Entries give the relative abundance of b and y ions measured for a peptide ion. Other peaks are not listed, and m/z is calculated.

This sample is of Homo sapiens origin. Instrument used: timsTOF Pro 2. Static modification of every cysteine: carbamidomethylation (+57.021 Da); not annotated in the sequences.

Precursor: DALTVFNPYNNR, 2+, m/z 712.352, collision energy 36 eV
- 289.162 | 28 y2;
- 300.155 | 27 b3;
- 401.203 | 100 b4;
- 403.205 | 29 y3;
- 500.271 | 27 b5;
- 566.268 | 43 y4;
- 647.340 | 59 b6;
- 663.321 | 66 y5;
- 777.364 | 40 y6;
- 924.432 | 84 y7;
- 1023.501 | 46 y8;
- 1124.548 | 39 y9;
- 1237.632 | 44 y10

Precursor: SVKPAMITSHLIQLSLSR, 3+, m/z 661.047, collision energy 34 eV
- 458.252 | 31 b9++;
- 462.267 | 69 y4;
- 483.293 | 53 b5;
- 526.781 | 69 b10++;
- 575.351 | 14 y5;
- 577.338 | 14 y10++;
- 614.333 | 65 b6;
- 627.862 | 77 y11++;
- 639.866 | 43 b12++;
- 684.404 | 70 y12++;
- 703.410 | 50 y6;
- 727.417 | 23 b7;
- 749.924 | 82 y13++;
- 816.494 | 32 y7;
- 833.969 | 100 y15++;
- 898.017 | 18 y16++;
- 915.497 | 31 b9;
- 929.578 | 36 y8;
- 947.551 | 45 y17++;
- 1153.669 | 66 y10;
- 1254.716 | 39 y11;
- 1367.801 | 15 y12

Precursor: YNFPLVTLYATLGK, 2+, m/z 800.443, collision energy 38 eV
- 278.114 | 74 b2;
- 317.218 | 44 y3;
- 418.266 | 51 y4;
- 425.182 | 57 b3;
- 489.303 | 52 y5;
- 522.235 | 35 b4;
- 652.366 | 46 y6;
- 765.451 | 8 y7;
- 866.498 | 31 y8;
- 948.519 | 13 b8;
- 965.567 | 48 y9;
- 1078.651 | 8 y10;
- 1175.703 | 100 y11;
- 1322.772 | 8 y12

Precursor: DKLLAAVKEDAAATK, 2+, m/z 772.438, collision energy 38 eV
- 244.129 | 77 b2;
- 319.198 | 10 y3;
- 357.213 | 24 b3;
- 390.235 | 11 y4;
- 461.272 | 42 y5;
- 470.297 | 100 b4;
- 541.334 | 71 b5;
- 576.299 | 50 y6;
- 612.372 | 31 b6;
- 705.341 | 69 y7;
- 711.440 | 64 b7;
- 833.436 | 51 y8;
- 932.505 | 65 y9;
- 1003.542 | 52 y10;
- 1074.579 | 77 y11;
- 1083.604 | 21 b10;
- 1154.642 | 10 b11;
- 1187.663 | 24 y12;
- 1296.716 | 51 b13;
- 1397.763 | 10 b14

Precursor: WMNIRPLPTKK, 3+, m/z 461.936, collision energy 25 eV
- 275.208 | 48 y2;
- 456.250 | 83 b7++;
- 473.308 | 71 y4;
- 476.819 | 46 y8++;
- 533.840 | 14 y9++;
- 599.360 | 100 y10++;
- 683.445 | 84 y6;
- 1109.592 | 62 b9

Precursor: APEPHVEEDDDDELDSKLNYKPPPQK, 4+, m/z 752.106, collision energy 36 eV
- 275.171 | 23 y2;
- 283.668 | 21 y5++;
- 298.140 | 25 b3;
- 372.224 | 22 y3;
- 469.277 | 27 y4;
- 486.269 | 50 y8++;
- 532.251 | 5 b5;
- 560.233 | 15 b10++;
- 566.330 | 100 y5;
- 617.747 | 11 b11++;
- 631.320 | 17 b6;
- 650.375 | 27 y11++;
- 675.260 | 16 b12++;
- 694.425 | 13 y6;
- 707.888 | 20 y12++;
- 739.781 | 20 b13++;
- 760.362 | 5 b7;
- 764.430 | 32 y13++;
- 796.323 | 20 b14++;
- 828.951 | 5 y14++;
- 886.465 | 11 y15++;
- 889.405 | 25 b8;
- 971.531 | 5 y8;
- 1004.432 | 26 b9;
- 1059.005 | 13 y18++;
- 1084.615 | 5 y9;
- 1119.459 | 5 b10;
- 1156.495 | 13 b20++;
- 1188.048 | 10 y20++;
- 1212.710 | 19 y10;
- 1234.486 | 11 b11;
- 1349.513 | 12 b12;
- 1478.555 | 5 b13

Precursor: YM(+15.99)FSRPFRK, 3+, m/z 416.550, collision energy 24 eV
- 311.106 | 80 b2;
- 352.222 | 21 y5++;
- 395.738 | 37 y6++;
- 469.272 | 100 y7++;
- 542.790 | 59 y8++;
- 547.335 | 57 y4

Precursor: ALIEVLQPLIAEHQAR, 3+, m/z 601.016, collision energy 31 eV
- 298.213 | 24 b3;
- 374.215 | 49 y3;
- 412.722 | 60 y7++;
- 427.255 | 33 b4;
- 469.264 | 7 y8++;
- 511.274 | 55 y4;
- 517.791 | 100 y9++;
- 526.324 | 7 b5;
- 581.820 | 49 y10++;
- 638.362 | 26 y11++;
- 640.316 | 27 y5;
- 687.896 | 15 y12++;
- 711.353 | 67 y6;
- 752.418 | 14 y13++;
- 767.466 | 14 b7;
- 808.960 | 30 y14++;
- 824.437 | 65 y7;
- 864.519 | 14 b8;
- 937.521 | 12 y8;
- 1034.574 | 82 y9;
- 1162.633 | 8 y10;
- 1275.717 | 15 y11

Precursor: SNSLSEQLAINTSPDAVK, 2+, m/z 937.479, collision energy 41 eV
- 202.082 | 11 b2;
- 289.114 | 78 b3;
- 317.218 | 24 y3;
- 402.198 | 28 b4;
- 489.230 | 62 b5;
- 529.298 | 75 y5;
- 616.330 | 100 y6;
- 618.273 | 9 b6;
- 717.378 | 20 y7;
- 746.332 | 38 b7;
- 831.421 | 74 y8;
- 859.416 | 18 b8;
- 930.453 | 46 b9;
- 944.505 | 20 y9;
- 1015.542 | 62 y10;
- 1043.537 | 21 b10;
- 1128.626 | 13 y11;
- 1157.580 | 32 b11;
- 1256.684 | 73 y12;
- 1258.627 | 43 b12;
- 1345.659 | 9 b13;
- 1385.727 | 9 y13;
- 1472.759 | 34 y14;
- 1628.776 | 14 b16

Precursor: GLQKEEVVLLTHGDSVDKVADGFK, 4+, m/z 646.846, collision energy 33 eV
- 299.171 | 8 b3;
- 351.203 | 16 y3;
- 442.248 | 47 b8++;
- 466.230 | 100 y4;
- 498.790 | 31 b9++;
- 533.282 | 22 y10++;
- 537.267 | 72 y5;
- 556.309 | 72 b5;
- 619.307 | 59 y12++;
- 636.335 | 43 y6;
- 685.352 | 90 b6;
- 687.836 | 59 y13++;
- 738.360 | 27 y14++;
- 760.409 | 21 b14++;
- 764.430 | 47 y7;
- 784.420 | 50 b7;
- 803.925 | 8 b15++;
- 851.444 | 14 y16++;
- 853.460 | 8 b16++;
- 883.488 | 39 b8;
- 900.978 | 14 y17++;
- 910.973 | 40 b17++;
- 950.512 | 36 y18++;
- 1015.034 | 34 y19++;
- 1180.584 | 32 y11;
- 1219.632 | 8 b23++;
- 1237.606 | 37 y12

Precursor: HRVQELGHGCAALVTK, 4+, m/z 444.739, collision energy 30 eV
- 248.160 | 35 y2;
- 294.167 | 41 b2;
- 325.672 | 61 b5++;
- 382.214 | 26 b6++;
- 393.236 | 32 b3;
- 410.725 | 20 b7++;
- 479.254 | 51 b8++;
- 507.765 | 100 b9++;
- 521.294 | 17 b4;
- 587.780 | 78 b10++;
- 602.387 | 8 y6;
- 623.299 | 46 b11++;
- 628.327 | 18 y12++;
- 650.337 | 31 b5;
- 658.817 | 23 b12++;
- 763.421 | 7 b6;
- 820.442 | 34 b7;
- 1014.523 | 16 b9

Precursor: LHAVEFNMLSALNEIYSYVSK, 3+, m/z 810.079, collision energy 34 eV
- 471.729 | 100 b8++;
- 496.277 | 12 y4;
- 550.298 | 10 b5;
- 571.787 | 53 b10++;
- 583.309 | 29 y5;
- 608.316 | 12 y10++;
- 697.367 | 58 b6;
- 746.372 | 64 y6;
- 811.410 | 39 b7;
- 859.456 | 10 y7;
- 923.464 | 47 b16++;
- 942.450 | 45 b8;
- 988.499 | 76 y8;
- 1089.543 | 23 y19++;
- 1102.542 | 59 y9;
- 1569.773 | 22 b14